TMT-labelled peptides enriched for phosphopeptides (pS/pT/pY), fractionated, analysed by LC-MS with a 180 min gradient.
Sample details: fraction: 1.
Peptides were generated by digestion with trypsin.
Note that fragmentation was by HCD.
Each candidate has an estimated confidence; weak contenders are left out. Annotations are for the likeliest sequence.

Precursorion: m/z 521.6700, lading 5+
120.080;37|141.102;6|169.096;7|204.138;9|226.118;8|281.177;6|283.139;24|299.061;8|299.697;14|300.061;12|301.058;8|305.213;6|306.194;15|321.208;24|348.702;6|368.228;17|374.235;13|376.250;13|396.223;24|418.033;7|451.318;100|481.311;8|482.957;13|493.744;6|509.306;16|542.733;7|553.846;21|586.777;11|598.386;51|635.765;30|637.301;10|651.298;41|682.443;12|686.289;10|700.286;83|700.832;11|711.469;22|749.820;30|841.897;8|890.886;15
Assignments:
y1 +K(tmtpro) 451.318
y2 +F 598.386
y2++ 299.697
y3 +L 711.469
y8++ 553.846
b6++ 542.733
b8++ +GE 635.765
b9++ +E 700.286
b10++ +V 749.820
b14++ 890.886
b6-H3PO4++ 493.744
b8-H3PO4++ 586.777
b9-H3PO4++ 651.298
b10-H3PO4++ 700.832
b14-H3PO4++ 841.897
int. PA-CO 141.102
int. PA 169.096
int. PAG 226.118
int. PAGG 283.139
int. PAGGI 396.223
int. PAGGIL 509.306
F immonium 120.080
whole tag 305.213
Top candidate: (tmtpro)-S(ph)PDREDGEEVPAGGILFK(tmtpro)
Confidence: 0.90
Elemental formula: C99[13C]14H181N24[15N]4O39P | Monoisotopic mass: 2603.3129 Da | Mass error: +0.3 ppm | Share of listed intensity explained: 75% | Backbone bonds with an ion: 8 of 17 | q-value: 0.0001 | Measured neutral mass: 2603.314 Da